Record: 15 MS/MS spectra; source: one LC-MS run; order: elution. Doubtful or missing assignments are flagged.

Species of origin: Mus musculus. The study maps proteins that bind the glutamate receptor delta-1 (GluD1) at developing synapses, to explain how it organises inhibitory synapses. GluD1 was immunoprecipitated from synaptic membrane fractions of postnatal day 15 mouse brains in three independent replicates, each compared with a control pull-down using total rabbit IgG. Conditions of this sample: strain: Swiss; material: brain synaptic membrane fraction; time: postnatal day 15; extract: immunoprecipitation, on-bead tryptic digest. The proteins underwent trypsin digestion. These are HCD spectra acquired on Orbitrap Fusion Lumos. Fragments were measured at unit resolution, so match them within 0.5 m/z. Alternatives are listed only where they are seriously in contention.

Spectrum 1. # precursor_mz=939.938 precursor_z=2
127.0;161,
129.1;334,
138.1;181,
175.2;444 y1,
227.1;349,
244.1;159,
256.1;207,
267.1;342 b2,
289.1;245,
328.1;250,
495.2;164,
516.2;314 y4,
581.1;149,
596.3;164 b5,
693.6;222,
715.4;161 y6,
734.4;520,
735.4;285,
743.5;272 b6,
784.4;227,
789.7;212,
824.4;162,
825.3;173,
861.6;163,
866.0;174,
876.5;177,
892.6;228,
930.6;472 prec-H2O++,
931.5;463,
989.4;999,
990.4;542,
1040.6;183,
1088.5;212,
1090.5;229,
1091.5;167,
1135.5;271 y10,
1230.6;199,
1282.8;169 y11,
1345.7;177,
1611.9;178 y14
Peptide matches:
- HEEEAFTAFTAKPEDR at M+1 - 0.90
Monoisotopic mass: 1876.8592 Da | Intensity explained: 26% | Bonds covered: 6 of 15 | Protein's organism: Mus musculus | Measured neutral mass: 1877.861 Da (M+1 peak)

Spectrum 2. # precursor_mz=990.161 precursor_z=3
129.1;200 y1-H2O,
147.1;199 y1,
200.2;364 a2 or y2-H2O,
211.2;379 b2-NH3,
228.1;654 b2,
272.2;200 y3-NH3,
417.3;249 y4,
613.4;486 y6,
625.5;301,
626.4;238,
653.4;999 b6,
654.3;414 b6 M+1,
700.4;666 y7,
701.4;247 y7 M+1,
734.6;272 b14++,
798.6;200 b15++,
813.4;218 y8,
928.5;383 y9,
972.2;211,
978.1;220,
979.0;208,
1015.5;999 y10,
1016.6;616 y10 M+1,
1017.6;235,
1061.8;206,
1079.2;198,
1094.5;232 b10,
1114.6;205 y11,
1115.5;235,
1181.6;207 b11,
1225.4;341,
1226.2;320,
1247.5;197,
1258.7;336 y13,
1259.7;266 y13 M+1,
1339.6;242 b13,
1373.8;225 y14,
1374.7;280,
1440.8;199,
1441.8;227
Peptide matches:
- ARPSQLPEQSSSAQQN[Deamidated]GSVSDISPVQAAK - 0.85
- ARPSQLPEQSSSAQQNGSVSDISPVQAAK at M+1 - 0.05
Monoisotopic mass: 2967.4534 Da | Intensity explained: 72% | Bonds covered: 16 of 28 | Protein's organism: Mus musculus | Measured neutral mass: 2967.461 Da

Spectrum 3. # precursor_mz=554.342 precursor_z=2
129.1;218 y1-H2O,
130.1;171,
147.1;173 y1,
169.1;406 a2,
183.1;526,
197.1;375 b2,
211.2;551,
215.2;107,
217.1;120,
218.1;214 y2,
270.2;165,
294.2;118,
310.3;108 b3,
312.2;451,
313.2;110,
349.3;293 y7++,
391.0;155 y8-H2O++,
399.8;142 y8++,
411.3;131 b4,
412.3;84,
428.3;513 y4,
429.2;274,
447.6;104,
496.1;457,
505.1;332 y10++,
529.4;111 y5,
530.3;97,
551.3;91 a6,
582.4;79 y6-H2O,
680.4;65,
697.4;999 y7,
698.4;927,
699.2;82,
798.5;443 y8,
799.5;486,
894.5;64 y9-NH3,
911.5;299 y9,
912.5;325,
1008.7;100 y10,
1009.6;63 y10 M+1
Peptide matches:
- VPLTPATPIAK - 0.99
Monoisotopic mass: 1106.6699 Da | Intensity explained: 50% | Bonds covered: 8 of 10 | Protein's organism: Streptococcus sp. | Measured neutral mass: 1106.669 Da

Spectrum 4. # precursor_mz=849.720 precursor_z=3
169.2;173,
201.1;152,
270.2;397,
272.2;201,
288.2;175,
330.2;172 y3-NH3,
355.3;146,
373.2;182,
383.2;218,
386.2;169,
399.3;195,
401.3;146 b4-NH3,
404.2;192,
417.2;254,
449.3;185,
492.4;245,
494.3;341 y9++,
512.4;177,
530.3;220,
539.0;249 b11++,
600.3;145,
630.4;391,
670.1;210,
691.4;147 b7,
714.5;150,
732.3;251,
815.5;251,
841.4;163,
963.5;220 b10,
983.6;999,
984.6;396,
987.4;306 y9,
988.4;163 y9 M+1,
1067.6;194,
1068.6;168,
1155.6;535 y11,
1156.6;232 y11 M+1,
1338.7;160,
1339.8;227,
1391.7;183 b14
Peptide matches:
- RSSSAMASANLADEPAPDVEAEDGR at M+1 - 0.60
Measured neutral mass: 2546.138 Da (M+1 peak)

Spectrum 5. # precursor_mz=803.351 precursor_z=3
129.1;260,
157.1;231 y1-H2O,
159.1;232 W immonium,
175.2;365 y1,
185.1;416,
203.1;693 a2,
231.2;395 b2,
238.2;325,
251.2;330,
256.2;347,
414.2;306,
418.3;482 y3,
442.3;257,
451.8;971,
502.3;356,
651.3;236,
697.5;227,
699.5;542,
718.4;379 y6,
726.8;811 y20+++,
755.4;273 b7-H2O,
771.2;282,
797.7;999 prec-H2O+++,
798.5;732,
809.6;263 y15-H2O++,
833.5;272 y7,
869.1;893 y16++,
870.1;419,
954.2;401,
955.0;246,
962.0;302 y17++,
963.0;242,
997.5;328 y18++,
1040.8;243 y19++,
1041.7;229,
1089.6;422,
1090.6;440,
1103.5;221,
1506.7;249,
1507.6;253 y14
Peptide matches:
- TEPSAWTQDTGDTNAN[Deamidated]GKDWGR - 0.85
Monoisotopic mass: 2407.0313 Da | Intensity explained: 47% | Bonds covered: 10 of 21 | Protein's organism: Mus musculus | Measured neutral mass: 2407.031 Da

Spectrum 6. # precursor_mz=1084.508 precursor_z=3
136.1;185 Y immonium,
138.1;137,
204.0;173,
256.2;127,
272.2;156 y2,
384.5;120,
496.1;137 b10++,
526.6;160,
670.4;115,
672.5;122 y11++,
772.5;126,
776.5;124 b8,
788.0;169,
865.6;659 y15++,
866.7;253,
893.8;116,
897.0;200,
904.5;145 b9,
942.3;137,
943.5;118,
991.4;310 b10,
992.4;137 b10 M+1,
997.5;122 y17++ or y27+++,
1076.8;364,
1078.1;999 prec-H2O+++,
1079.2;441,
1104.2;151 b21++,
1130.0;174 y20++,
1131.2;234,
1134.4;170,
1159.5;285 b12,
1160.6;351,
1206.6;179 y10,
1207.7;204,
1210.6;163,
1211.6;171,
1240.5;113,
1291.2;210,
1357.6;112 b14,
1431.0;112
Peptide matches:
- GSDRSSVSQSPAPTYPSDSHYTSLEQNVPR at M+2 - 0.90
Monoisotopic mass: 3248.4970 Da | Intensity explained: 47% | Bonds covered: 10 of 29 | Protein's organism: Mus musculus | Measured neutral mass: 3250.502 Da (M+2 peak)

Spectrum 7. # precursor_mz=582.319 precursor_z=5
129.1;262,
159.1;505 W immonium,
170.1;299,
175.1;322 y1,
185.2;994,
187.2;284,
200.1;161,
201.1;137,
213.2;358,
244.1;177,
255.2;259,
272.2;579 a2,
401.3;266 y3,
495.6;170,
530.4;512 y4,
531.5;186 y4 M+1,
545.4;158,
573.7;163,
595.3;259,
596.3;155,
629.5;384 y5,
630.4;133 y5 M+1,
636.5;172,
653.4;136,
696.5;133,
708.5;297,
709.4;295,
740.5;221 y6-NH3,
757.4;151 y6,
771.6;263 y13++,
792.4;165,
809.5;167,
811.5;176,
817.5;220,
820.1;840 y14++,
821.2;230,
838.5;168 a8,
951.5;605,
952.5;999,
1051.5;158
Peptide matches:
- WITALGHSSGKQ[Deamidated]PPDRTTLTQVEIIR at M+2 - 0.55
- WITALGHSSGKQPPDRTTLTQVEIIR at M+3 - 0.30
Protein's organism: Mus musculus | Measured neutral mass: 2906.559 Da (M+2 peak)

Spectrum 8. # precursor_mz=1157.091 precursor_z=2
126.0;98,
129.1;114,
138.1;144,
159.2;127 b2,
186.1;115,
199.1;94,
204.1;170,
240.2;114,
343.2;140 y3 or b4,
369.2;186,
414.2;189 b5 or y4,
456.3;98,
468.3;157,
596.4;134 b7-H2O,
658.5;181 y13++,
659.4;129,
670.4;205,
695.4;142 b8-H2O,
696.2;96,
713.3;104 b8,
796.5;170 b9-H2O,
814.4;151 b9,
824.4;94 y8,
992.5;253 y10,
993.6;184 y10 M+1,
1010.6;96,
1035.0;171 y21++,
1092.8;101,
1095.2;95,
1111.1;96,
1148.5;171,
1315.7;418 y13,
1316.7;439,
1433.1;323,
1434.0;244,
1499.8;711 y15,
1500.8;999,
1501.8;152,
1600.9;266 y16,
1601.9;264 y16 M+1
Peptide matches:
- GTSPAAEVTPSPPEPAPALEAPAR - 0.90
Monoisotopic mass: 2312.1648 Da | Intensity explained: 45% | Bonds covered: 7 of 23 | Protein's organism: Mus musculus | Measured neutral mass: 2312.167 Da

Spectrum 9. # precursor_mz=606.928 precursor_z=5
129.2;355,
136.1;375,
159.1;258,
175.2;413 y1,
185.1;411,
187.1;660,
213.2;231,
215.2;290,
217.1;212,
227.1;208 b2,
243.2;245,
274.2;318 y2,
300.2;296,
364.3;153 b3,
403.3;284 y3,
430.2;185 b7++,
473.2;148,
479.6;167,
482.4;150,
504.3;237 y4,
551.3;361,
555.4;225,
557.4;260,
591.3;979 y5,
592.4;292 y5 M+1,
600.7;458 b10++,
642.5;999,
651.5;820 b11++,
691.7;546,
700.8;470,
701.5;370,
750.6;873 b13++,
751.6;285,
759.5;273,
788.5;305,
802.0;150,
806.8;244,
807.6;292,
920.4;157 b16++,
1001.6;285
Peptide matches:
- ILHHRSDVLETVVLINPSDEAVSTEVR at M+2 - 0.99
Monoisotopic mass: 3027.5989 Da | Intensity explained: 38% | Bonds covered: 12 of 26 | Protein's organism: Mus musculus | Measured neutral mass: 3029.604 Da (M+2 peak)

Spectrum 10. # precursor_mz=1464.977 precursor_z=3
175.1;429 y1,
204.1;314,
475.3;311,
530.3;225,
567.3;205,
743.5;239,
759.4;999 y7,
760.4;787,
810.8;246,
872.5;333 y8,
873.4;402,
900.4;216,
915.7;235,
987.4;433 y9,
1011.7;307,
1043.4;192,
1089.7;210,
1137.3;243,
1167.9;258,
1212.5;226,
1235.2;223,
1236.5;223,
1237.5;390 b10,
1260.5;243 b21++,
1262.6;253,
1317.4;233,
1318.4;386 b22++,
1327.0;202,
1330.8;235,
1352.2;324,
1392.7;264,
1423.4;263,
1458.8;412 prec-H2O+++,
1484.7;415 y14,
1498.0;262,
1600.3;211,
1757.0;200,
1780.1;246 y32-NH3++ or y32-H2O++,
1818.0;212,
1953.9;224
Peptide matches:
- RGEKDETEYEYSGSEEEEEENDSGEPSSILN[Deamidated]LPGESTLR at M+1 - 0.35
- RGEKDETEYEYSGSEEEEEENDSGEPSSILNLPGESTLR at M+2 - 0.25
Measured neutral mass: 4391.909 Da (M+1 peak)

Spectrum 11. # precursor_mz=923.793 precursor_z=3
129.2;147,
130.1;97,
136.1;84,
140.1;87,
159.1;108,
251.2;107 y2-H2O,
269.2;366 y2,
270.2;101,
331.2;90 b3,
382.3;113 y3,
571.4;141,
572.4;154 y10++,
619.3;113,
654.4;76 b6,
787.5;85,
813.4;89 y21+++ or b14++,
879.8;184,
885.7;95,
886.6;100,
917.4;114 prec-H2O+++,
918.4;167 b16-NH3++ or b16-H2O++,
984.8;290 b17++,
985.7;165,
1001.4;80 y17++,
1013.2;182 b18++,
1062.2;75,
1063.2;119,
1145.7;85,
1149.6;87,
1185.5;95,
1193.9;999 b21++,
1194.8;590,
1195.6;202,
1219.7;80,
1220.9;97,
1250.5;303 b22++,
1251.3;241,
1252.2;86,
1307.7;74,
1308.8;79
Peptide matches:
- SSRPPEIREEEVQSVEDGVFDIHL at M+2 - 0.85
Monoisotopic mass: 2766.3461 Da | Intensity explained: 48% | Bonds covered: 8 of 23 | Protein's organism: Mus musculus | Measured neutral mass: 2768.357 Da (M+2 peak)

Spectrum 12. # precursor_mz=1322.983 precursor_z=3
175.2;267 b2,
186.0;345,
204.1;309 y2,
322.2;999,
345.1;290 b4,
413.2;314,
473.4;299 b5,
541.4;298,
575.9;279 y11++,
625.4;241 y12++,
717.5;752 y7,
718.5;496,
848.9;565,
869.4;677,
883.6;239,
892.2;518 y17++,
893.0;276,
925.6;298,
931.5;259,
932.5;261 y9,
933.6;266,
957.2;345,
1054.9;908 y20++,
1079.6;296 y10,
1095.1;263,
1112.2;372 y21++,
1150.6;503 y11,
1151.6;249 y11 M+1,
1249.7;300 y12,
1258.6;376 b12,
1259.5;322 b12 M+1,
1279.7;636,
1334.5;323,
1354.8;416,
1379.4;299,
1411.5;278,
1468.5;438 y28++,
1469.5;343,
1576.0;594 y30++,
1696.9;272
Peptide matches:
- SSIGQNMVTIVQSN[Deamidated]GNLDPVESPEGYVAFSKPTEVSGK - 0.20
- SSIGQNMVTIVQ[Deamidated]SNGNLDPVESPEGYVAFSKPTEVSGK - 0.05
Measured neutral mass: 3965.927 Da

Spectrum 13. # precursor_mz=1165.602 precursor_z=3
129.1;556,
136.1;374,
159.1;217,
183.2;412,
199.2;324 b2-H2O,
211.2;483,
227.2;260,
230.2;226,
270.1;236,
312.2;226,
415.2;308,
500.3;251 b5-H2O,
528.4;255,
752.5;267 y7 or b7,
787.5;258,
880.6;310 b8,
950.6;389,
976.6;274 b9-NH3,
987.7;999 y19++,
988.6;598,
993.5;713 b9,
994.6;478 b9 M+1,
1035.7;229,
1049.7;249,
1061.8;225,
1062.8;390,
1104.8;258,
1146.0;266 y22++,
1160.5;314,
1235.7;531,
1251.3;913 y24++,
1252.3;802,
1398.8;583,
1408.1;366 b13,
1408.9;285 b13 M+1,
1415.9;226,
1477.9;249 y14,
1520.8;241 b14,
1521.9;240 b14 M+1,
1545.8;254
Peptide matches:
- TDEATFSKIPIGFIPLGQTSSLSHTLFAESGNK at M+1 - 0.60
Measured neutral mass: 3493.784 Da (M+1 peak)

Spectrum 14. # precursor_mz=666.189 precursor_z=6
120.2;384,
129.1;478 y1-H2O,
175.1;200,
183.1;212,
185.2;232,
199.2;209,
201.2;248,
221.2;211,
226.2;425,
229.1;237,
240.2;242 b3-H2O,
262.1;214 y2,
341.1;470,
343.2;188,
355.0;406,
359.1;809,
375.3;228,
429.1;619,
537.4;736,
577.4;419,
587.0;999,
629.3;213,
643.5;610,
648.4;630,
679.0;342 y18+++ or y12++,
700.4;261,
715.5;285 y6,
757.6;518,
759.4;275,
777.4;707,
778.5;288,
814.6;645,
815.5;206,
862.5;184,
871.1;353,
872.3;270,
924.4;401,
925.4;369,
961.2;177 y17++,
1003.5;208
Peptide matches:
- GSIMLDREASSLPQLVEMIADHQIETGLLKPDLKDK at M+1 - 0.60
Measured neutral mass: 3991.090 Da (M+1 peak)

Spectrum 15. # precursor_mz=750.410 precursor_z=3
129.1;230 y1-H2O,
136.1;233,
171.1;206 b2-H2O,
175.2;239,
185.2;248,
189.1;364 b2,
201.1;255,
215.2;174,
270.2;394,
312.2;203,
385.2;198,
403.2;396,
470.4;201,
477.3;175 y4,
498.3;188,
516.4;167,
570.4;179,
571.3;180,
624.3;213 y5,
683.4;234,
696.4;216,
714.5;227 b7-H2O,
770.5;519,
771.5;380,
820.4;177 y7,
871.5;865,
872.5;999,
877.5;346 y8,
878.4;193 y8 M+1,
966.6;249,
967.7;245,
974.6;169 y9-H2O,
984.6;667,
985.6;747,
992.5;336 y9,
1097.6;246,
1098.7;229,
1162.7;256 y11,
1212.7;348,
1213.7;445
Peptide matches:
- STTELTVILQGLDGPVFTQTK at M+1 - 0.85
Monoisotopic mass: 2247.1998 Da | Intensity explained: 23% | Bonds covered: 7 of 20 | Protein's organism: Mus musculus | Measured neutral mass: 2248.208 Da (M+1 peak)